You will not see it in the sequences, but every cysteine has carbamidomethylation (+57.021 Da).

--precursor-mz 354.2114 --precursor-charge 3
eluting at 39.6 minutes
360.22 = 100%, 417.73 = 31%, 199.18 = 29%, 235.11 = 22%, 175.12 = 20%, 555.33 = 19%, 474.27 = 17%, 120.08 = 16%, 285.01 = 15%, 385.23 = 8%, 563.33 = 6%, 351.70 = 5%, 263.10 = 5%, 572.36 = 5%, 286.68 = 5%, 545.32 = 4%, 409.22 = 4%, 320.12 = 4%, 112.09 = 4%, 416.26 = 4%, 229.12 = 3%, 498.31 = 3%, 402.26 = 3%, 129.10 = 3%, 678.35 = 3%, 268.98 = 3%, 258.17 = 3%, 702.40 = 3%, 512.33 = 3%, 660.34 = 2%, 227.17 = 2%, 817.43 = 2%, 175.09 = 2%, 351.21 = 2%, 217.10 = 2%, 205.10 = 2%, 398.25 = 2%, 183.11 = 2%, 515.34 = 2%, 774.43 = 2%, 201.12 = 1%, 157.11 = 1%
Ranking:
- IIDFGLARR | 50%
- LIDFGLARR | 50%
Observed mass: 1059.612 Da
Ion assignments for the leading candidate: y1+ (175.12) | y3+ (402.26) | y4+ (515.34) | y4++ (258.17) | y5+ (572.36) | y5++ (286.68) | y6++ (360.22) | y7++ (417.73) | y8++ (474.27) | b2+ (227.17) | y1-H2O+ (157.11) | y3-NH3+ (385.23) | y4-NH3+ (498.31) | y5-NH3+ (555.33) | y6-NH3+ (702.40) | y6-NH3++ (351.70) | y7-NH3+ (817.43) | y7-NH3++ (409.22) | a2+ (199.18) | internal ID-CO (201.12) | internal FG (205.10) | internal ID (229.12) | internal DF-CO (235.11) | internal DF (263.10) | internal DFG (320.12) | internal GLAR (398.25) | imm R-NH3 (112.09) | imm F (120.08)

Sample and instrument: Organism of origin: Homo sapiens. Digestion of the proteins employed trypsin. Fragmentation | HCD.